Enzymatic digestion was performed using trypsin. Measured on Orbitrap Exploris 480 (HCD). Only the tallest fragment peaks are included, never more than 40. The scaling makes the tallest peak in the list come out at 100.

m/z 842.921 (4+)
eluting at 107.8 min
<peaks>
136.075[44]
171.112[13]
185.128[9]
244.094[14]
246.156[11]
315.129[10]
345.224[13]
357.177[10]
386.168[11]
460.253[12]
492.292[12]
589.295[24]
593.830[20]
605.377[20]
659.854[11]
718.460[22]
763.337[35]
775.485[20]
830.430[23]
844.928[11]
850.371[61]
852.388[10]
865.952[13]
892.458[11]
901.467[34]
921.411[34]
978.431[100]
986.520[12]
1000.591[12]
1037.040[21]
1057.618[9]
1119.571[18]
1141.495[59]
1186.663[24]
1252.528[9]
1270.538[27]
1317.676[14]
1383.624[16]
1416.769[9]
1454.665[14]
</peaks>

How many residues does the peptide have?
A total of 33 residues.

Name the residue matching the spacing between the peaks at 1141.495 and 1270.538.
The gap amounts to 129.043; the matching residue is glutamate (E) at residue mass 129.043.

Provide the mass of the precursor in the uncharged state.
In daltons, 3367.655, from (m/z − 1.00728) × 4.

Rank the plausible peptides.
ILGAHILGPGAGEMVNEAALALEYGASC(pam)EDVAR 0.90

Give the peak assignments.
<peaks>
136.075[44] Imm-Y
171.112[13] internal LG
185.128[9] internal AL
244.094[14] internal NE
246.156[11] y2
315.129[10] internal NEA
345.224[13] y3
357.177[10] ?
386.168[11] internal NEAA
460.253[12] y4
492.292[12] b5
589.295[24] y5
593.830[20] b13²⁺
605.377[20] b6
659.854[11] ?
718.460[22] b7
763.337[35] y6
775.485[20] b8
830.430[23] b17²⁺
844.928[11] ?
850.371[61] y7
852.388[10] ?
865.952[13] b18²⁺
892.458[11] b19-H2O²⁺
901.467[34] b19²⁺
921.411[34] y8
978.431[100] y9
986.520[12] ?
1000.591[12] b11
1037.040[21] ?
1057.618[9] b12
1119.571[18] ?
1141.495[59] y10
1186.663[24] b13
1252.528[9] y11-H2O
1270.538[27] y11
1317.676[14] ?
1383.624[16] y12
1416.769[9] b15
1454.665[14] y13
</peaks>

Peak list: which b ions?
b5, b6, b7, b8, b11, b12, b13, b15, b17, b18 and b19.

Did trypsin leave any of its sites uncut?
None.